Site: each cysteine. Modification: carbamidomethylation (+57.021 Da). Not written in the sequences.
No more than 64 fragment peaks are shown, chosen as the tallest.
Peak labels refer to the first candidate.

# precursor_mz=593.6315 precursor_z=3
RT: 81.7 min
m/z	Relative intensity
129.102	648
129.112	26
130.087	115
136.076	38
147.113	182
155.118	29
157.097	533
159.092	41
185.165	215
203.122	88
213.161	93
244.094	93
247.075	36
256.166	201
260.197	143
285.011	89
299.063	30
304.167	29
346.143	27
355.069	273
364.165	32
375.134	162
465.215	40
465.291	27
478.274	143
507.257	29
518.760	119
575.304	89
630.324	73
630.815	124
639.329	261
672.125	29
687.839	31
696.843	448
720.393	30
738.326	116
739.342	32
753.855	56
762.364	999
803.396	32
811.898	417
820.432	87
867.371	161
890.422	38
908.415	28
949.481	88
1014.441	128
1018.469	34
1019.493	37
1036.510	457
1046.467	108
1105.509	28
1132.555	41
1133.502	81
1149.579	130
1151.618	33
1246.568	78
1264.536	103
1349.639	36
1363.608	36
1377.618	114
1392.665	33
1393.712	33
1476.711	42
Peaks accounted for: 762.36 [y13++], 129.10 [a1], 157.10 [b1], 1036.51 [y9], 696.84 [y12++], 811.90 [y14++], 639.33 [y11++], 256.17 [b2], 147.11 [y1], 375.13 [internal MDQ], 478.27 [y4], 260.20 [y2], 630.82 [y11-NH3++], 518.76 [y9++], 130.09 [y1-NH3], 244.09 [internal DQ], 575.30 [y10++], 949.48 [y8], 820.43 [y7], 630.32 [y11-H2O++], 753.86 [y13-NH3++], 1019.49 [y9-NH3], 247.08 [internal MD], 687.84 [y12-H2O++], 346.14 [internal VMD]
Proposed sequence: (carb)-LVMDQISEARDSMLK (almost certain)
Elemental formula: C73H127N21O26S2
Cleavages seen: 11 of 14

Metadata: Sample origin: Homo sapiens. Conditions of this sample: strain: U2OS; treatment: untreated; time: 0 h; extract: His10-SUMO-2 conjugate purification (denaturing). For digestion, trypsin was used. The fragments were produced by HCD.